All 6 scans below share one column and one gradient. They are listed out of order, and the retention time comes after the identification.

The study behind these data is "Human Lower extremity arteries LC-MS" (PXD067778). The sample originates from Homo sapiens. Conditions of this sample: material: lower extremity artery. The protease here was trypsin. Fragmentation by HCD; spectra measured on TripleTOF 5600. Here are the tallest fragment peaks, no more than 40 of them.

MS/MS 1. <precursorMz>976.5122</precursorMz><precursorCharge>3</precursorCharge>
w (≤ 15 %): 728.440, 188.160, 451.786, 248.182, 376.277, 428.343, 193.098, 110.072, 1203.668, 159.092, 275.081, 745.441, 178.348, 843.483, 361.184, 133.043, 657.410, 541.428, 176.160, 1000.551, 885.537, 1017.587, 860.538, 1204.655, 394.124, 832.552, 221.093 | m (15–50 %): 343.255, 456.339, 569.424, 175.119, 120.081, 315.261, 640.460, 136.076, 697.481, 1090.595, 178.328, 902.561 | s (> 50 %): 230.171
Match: (tmt)-LLLAGYDDFNC(cam)NVWDALK(tmt)ADR (almost certain, 99%)
Explained peaks: 120.081 is imm(F); 133.043 is imm(C(cam)); 136.076 is imm(Y); 159.092 is imm(W); 175.119 is y1; 193.098 is GY-CO internal; 221.093 is GY internal; 230.171 is intact tag; 275.081 is NC(cam) internal; 315.261 is a1; 343.255 is b1; 361.184 is y3; 394.124 is YDD internal; 428.343 is a2; 451.786 is y6++; 456.339 is b2; 541.428 is a3; 569.424 is b3; 640.460 is b4; 657.410 is DALK(tmt) internal; 697.481 is b5; 832.552 is a6; 860.538 is b6; 885.537 is y6-NH3; 902.561 is y6; 1000.551 is y7-NH3; 1017.587 is y7; 1090.595 is b8; 1203.668 is y8
Elution time: 87.7 minutes

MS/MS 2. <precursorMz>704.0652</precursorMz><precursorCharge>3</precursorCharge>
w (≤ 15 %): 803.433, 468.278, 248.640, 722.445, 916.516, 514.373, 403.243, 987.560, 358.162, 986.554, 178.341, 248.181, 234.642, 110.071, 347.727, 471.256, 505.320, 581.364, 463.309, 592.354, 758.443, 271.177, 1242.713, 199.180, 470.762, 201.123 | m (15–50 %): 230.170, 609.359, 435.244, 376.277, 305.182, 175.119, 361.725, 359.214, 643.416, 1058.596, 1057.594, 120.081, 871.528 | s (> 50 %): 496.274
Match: (tmt)-EHLLM(ox)ALADLDELLIR (almost certain, 99%)
Explained peaks: 110.071 is imm(H); 175.119 is y1; 230.170 is intact tag; 248.640 is b2++; 271.177 is y2-NH3; 305.182 is b3++; 358.162 is LDE internal; 359.214 is b1; 361.725 is b4++; 435.244 is b5++; 468.278 is a2; 470.762 is b6++; 496.274 is b2; 514.373 is y4; 581.364 is a3; 609.359 is b3; 643.416 is y5; 722.445 is b4; 758.443 is y6; 871.528 is y7; 986.554 is y8; 987.560 is y8 isotope; 1057.594 is y9; 1058.596 is y9 isotope
Elution time: 90.5 minutes

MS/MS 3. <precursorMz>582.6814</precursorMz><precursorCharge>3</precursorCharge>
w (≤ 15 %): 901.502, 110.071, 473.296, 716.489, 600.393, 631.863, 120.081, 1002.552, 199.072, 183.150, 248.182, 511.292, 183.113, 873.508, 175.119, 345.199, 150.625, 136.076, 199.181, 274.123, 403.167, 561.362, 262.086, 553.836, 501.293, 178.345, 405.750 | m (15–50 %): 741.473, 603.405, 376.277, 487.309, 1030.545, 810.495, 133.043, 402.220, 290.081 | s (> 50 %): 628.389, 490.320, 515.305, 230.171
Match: (tmt)-DGIILC(cam)ELINK(tmt) (almost certain, 99%)
Explained peaks: 133.043 is imm(C(cam)); 230.171 is intact tag; 262.086 is C(cam)E-CO internal; 274.123 is LC(cam) internal; 290.081 is C(cam)E internal; 345.199 is b1; 376.277 is y1; 402.220 is b2; 403.167 is LC(cam)E internal; 473.296 is y2-NH3; 487.309 is a3; 490.320 is y2; 515.305 is b3; 600.393 is a4; 603.405 is y3; 628.389 is b4; 716.489 is y4; 741.473 is b5; 873.508 is a6; 901.502 is b6; 1002.552 is a7; 1030.545 is b7
Elution time: 80.3 minutes

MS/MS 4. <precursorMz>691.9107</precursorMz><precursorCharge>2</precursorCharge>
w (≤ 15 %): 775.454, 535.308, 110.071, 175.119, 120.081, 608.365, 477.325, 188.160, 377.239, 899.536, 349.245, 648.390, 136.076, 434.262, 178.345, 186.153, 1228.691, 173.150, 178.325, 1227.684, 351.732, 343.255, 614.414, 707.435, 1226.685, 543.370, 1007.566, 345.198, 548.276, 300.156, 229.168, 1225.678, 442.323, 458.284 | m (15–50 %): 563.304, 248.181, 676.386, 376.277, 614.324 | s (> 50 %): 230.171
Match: (tmt)-FGELVMTK(tmt) (almost certain, 99%)
Explained peaks: 120.081 is imm(F); 230.171 is intact tag; 300.156 is GEL internal; 349.245 is a1; 376.277 is y1; 377.239 is b1; 434.262 is b2; 477.325 is y2; 535.308 is a3; 563.304 is b3; 608.365 is y3; 648.390 is a4; 676.386 is b4; 707.435 is y4; 775.454 is b5
Elution time: 67.4 minutes

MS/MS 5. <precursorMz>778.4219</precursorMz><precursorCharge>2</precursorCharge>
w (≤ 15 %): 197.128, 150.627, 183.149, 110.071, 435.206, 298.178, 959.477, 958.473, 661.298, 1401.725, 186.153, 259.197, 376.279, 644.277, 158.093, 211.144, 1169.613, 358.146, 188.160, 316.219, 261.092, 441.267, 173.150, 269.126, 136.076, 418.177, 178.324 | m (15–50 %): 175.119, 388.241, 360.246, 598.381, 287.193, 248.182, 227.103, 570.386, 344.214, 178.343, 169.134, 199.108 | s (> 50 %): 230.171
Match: (tmt)-GTPLPVTPEMER (almost certain, 99%)
Explained peaks: 158.093 is y1-NH3; 175.119 is y1; 230.171 is intact tag; 259.197 is a1; 287.193 is b1; 298.178 is PVT internal; 358.146 is PEM internal; 360.246 is a2; 388.241 is b2; 418.177 is y3-NH3; 435.206 is y3; 570.386 is a4; 598.381 is b4; 644.277 is y5-NH3; 661.298 is y5; 958.473 is y8; 959.477 is y8 isotope
Elution time: 54.8 minutes

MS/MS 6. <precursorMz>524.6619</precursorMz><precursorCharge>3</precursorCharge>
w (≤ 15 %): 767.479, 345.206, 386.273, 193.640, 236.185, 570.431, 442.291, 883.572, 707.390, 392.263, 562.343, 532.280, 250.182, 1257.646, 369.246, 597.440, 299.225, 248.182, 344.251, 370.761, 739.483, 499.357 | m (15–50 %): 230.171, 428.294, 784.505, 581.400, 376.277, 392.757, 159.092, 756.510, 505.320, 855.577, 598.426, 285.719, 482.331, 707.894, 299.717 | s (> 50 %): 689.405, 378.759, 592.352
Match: (tmt)-RLVWVPSEK(tmt) (almost certain, 99%)
Explained peaks: 159.092 is imm(W); 193.640 is b1++; 230.171 is intact tag; 250.182 is b2++; 299.717 is b3++; 345.206 is y4++; 376.277 is y1; 386.273 is b1; 392.757 is b4++; 442.291 is b5++; 482.331 is b2-NH3; 499.357 is b2; 505.320 is y2; 570.431 is a3; 581.400 is b3-NH3; 592.352 is y3; 598.426 is b3; 689.405 is y4; 756.510 is a4; 767.479 is b4-NH3; 784.505 is b4; 855.577 is a5; 883.572 is b5
Elution time: 55.2 minutes